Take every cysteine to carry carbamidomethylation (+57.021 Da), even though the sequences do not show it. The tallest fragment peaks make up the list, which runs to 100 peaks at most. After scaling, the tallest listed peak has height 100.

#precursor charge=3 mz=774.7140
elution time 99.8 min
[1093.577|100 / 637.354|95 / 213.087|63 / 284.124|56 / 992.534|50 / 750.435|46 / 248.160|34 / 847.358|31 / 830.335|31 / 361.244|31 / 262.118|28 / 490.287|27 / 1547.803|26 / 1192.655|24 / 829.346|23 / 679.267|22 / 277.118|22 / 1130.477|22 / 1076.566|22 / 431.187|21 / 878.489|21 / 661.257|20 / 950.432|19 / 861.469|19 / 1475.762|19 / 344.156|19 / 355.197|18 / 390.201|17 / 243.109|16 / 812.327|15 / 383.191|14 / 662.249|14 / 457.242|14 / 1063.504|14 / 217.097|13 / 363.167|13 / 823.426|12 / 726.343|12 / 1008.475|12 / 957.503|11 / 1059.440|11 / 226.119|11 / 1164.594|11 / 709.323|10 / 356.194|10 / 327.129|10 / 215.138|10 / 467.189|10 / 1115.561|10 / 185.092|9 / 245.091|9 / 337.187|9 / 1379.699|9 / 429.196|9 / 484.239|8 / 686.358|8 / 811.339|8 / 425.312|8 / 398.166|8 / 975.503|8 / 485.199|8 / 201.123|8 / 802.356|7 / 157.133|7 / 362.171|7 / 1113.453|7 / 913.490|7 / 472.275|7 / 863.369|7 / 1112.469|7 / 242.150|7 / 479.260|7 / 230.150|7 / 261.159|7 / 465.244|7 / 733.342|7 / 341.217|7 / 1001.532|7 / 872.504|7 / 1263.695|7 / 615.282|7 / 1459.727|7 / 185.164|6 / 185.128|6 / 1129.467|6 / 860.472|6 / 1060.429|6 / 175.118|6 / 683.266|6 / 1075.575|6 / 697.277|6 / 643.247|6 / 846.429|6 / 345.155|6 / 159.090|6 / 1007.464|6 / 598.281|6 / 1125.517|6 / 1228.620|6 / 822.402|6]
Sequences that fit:
- FNTSN[Deamidated]GGPAPDAVTNQIFELTK (0.95)
Chemical formula: C102H156N26O36 | Explained intensity: 70% | Precursor neutral mass: 2321.120 Da | Order not fixed by the main ion series: F1-N2, S4-G7, P8-A9, P10-D11, T21-K22
Peak identities: {"248.16": "y2+", "361.24": "y3+", "490.29": "y4+", "637.35": "y5+", "750.44": "y6+", "878.49": "y7+", "992.53": "y8+", "1093.58": "y9+", "1192.66": "y10+", "1263.70": "y11+", "1475.76": "y13+", "262.12": "b2+", "363.17": "b3+", "679.27": "b7+", "847.36": "b9+", "1059.44": "b11+", "1130.48": "b12+", "230.15": "y2-H2O+", "472.28": "y4-H2O+", "861.47": "y7-NH3+", "975.50": "y8-NH3+", "1075.58": "y9-H2O+", "1076.57": "y9-NH3+", "245.09": "b2-NH3+", "345.16": "b3-H2O+", "661.26": "b7-H2O+", "662.25": "b7-NH3+", "829.35": "b9-H2O+", "830.34": "b9-NH3+", "1112.47": "b12-H2O+", "1113.45": "b12-NH3+", "185.09": "int PD-CO", "201.12": "int VT", "213.09": "int PD", "215.14": "int LT", "226.12": "int GPA", "242.15": "int QI", "243.11": "int NQ", "261.16": "int IF", "277.12": "int FE", "284.12": "int APD", "327.13": "int N[Deamidated]GGP", "344.16": "int TNQ", "356.19": "int NQI", "383.19": "int PDAV", "390.20": "int IFE", "457.24": "int TNQI", "484.24": "int PDAVT", "598.28": "int PDAVTN"}

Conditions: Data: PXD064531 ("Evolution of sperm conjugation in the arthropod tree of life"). Experimental condition: organism: Cuerna striata; material: spermatostyles (pooled from several males); extract: SDS-PAGE gel slice, in-gel tryptic digest; fraction: gel slice 2. The digest was prepared with trypsin. Instrument | Orbitrap Fusion Lumos.